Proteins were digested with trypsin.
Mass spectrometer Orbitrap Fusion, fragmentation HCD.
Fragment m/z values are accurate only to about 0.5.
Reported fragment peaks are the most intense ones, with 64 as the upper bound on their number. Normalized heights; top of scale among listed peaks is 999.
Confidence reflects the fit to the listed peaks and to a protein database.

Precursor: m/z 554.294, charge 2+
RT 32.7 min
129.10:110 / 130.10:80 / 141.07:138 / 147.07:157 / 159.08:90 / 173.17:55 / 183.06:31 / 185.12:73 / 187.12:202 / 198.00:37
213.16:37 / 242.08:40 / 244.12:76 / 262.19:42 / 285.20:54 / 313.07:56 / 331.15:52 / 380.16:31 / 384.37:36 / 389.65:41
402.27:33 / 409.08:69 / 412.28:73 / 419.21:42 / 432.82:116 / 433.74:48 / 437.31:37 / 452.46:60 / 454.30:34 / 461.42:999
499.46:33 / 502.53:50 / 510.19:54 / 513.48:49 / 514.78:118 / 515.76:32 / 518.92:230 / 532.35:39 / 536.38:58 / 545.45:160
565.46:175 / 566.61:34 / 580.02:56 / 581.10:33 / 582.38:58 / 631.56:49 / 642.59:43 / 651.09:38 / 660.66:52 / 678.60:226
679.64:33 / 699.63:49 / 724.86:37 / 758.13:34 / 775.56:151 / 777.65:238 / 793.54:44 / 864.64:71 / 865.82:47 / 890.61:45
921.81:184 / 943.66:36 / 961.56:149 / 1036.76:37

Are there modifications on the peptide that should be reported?
Modifications to report: none.

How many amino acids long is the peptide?
Length: 10 residues.

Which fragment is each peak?
147.07 [y1+], 262.19 [y2+], 565.46 [y4+], 678.60 [y5+], 777.65 [y6+], 864.64 [y7+], 432.82 [y7++], 921.81 [y8+], 461.42 [y8++], 1036.76 [y9+], 518.92 [y9++], 187.12 [b2+], 331.15 [b4+], 699.63 [b7+], 961.56 [b9+], 129.10 [y1-H2O+], 313.07 [b4-H2O+], 412.28 [b5-H2O+], 943.66 [b9-H2O+], 159.08 [a2+], 545.45 [precursor-H2O++], 566.61 [y4+ M+1], 679.64 [y5+ M+1], 865.82 [y7+ M+1]

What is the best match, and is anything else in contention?
ADGSVIRFDK, probability 99%

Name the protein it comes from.
Large ribosomal subunit protein uL14 (rplN, A9W4T0), residues 72 to 81.

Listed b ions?
b2, b4, b7 and b9.